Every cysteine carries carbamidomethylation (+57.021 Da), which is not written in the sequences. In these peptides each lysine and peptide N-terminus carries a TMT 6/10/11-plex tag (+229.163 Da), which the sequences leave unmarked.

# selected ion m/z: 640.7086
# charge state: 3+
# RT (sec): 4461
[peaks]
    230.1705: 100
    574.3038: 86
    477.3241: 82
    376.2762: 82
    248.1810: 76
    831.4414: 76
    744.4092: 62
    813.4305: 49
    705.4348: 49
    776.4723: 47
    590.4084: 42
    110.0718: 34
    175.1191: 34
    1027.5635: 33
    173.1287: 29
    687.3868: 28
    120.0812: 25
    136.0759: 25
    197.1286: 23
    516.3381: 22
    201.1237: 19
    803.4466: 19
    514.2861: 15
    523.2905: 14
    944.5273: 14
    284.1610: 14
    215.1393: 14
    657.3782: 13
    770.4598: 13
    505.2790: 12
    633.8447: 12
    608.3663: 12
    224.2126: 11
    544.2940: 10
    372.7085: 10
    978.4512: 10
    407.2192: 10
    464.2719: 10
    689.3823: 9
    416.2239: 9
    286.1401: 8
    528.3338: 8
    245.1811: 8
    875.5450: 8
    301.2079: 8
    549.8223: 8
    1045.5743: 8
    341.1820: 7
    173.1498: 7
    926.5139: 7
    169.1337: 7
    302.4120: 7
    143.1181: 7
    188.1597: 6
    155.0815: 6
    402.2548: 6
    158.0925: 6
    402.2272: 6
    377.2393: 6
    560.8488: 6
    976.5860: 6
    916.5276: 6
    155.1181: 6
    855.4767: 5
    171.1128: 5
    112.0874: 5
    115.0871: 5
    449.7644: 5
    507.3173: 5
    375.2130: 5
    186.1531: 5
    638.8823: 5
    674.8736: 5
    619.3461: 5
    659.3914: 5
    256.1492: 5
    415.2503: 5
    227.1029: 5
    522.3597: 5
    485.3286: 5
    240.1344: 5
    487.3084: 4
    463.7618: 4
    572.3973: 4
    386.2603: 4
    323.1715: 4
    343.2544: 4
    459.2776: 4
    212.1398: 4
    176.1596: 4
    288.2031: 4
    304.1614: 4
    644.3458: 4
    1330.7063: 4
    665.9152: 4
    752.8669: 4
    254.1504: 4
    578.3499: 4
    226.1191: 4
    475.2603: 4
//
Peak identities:
mz,ion
376.2762,y1
477.3241,y2
590.4084,y3
705.4348,y4
776.4723,y5
875.5450,y6
976.5860,y7
301.2079,b1
402.2548,b2
459.2776,b3
574.3038,b4
687.3868,b5
744.4092,b6
831.4414,b7
944.5273,b8
1045.5743,b9
1330.7063,b12
572.3973,y3-H2O
608.3663,y10-H2O++
813.4305,b7-H2O
926.5139,b8-H2O
1027.5635,b9-H2O
659.3914,a5
803.4466,a7
916.5276,a8
143.1181,int LG-CO
171.1128,int LG
173.1287,int SL-CO
197.1286,int LT-H2O
201.1237,int SL
215.1393,int LT
286.1401,int GDL
230.1705,tag ion
Top candidate: ATGDLGSLTVADLTK
How sure: secure, 99%
Other possibilities: none close
Chemical formula: C78[13C]8H148N18[15N]2O28
Calculated monoisotopic mass: 1919.0981 Da
Precursor mass error: +3.1 ppm
Bond coverage: 14 of 14
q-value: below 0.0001
Measured neutral mass: 1919.104 Da

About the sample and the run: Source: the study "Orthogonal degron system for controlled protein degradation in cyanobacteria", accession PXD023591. Origin (species): Synechococcus elongatus PCC 7942 = FACHB-805. Conditions of this sample: strain: PCC 7942; method: TMT labelling, nanoLC-MS/MS Q Exactive HF-X, HCD DDA; mixed conditions: uninduced, 2 h induced, 4 h induced degron system (3 replicates each). Protein digestion was performed with trypsin.